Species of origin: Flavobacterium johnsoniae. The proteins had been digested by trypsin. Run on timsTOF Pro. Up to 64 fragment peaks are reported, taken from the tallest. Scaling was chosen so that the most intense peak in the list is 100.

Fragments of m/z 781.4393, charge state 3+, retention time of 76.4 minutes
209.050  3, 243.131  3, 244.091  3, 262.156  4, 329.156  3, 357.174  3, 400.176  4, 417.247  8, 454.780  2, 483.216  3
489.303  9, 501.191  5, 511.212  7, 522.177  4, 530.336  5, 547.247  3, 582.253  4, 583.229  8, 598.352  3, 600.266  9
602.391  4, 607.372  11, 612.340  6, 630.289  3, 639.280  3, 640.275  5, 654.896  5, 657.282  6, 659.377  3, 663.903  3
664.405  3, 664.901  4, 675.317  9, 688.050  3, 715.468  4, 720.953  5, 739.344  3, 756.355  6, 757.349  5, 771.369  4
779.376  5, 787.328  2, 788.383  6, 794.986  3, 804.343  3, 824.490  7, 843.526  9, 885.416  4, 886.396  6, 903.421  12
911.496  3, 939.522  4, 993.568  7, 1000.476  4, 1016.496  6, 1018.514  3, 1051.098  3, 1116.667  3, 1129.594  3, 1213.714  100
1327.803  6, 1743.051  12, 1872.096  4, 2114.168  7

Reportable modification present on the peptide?
No, there is none to report.

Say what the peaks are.
489.303 [y4], 602.391 [y5 +I], 715.468 [y6 +I], 843.526 [y7 +Q], 1116.667 [y10 +SSV], 1213.714 [y11 +P], 607.372 [y11 2+], 663.903 [y12 2+ +I], 1743.051 [y16], 1872.096 [y17 +E], 993.568 [y18 2+ +N], 2114.168 [y19 +Q], 357.174 [b3 +VEQ], 600.266 [b5 +NE], 657.282 [b6 +G], 756.355 [b7 +V], 903.421 [b8 +F], 1016.496 [b9 +I], 1129.594 [b10 +I], 598.352 [y11-H2O 2+], 654.896 [y12-H2O 2+], 582.253 [b5-H2O], 583.229 [b5-NH3], 639.280 [b6-H2O], 885.416 [b8-H2O], 886.396 [b8-NH3], 244.091 [int. NE], 417.247 [int. GVFI], 501.191 [int. EQNE], 612.340 [int. PSSVQI], 664.405 [y12 2+ isotope], 664.901 [y12 2+ 2nd isotope]

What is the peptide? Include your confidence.
- VEQNEGVFIIPSSVQIIVDKK	very high